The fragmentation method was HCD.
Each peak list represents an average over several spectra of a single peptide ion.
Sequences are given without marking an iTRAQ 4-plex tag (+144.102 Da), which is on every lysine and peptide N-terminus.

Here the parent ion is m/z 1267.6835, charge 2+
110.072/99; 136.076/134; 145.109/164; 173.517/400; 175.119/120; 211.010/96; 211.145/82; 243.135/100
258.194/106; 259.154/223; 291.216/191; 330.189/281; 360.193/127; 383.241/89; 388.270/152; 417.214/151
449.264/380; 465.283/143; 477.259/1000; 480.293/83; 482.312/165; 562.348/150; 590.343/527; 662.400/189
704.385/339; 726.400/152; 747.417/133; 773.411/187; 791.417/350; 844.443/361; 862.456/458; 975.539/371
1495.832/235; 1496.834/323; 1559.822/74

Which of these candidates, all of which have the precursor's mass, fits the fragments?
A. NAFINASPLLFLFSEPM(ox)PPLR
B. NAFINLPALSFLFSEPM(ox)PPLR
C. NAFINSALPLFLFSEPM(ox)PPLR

Final answer: C, NAFINSALPLFLFSEPM(ox)PPLR. The number of matched b and y ions is 9 for A, 8 for B and 12 for C.

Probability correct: 99%
Peak assignments:
m/z 145.109: intact tag
m/z 175.119: y1
m/z 211.145: int. LP
m/z 259.154: b1
m/z 330.189: b2
m/z 449.264: a3
m/z 465.283: y4-NH3
m/z 477.259: b3
m/z 482.312: y4
m/z 562.348: a4
m/z 590.343: b4
m/z 662.400: y6-CH4SO
m/z 704.385: b5
m/z 726.400: y6
m/z 773.411: b6-H2O
m/z 791.417: b6
m/z 844.443: b7-H2O
m/z 862.456: b7
m/z 975.539: b8
m/z 1495.832: y13-CH4SO
m/z 1496.834: y13-CH4SO iso1
m/z 1559.822: y13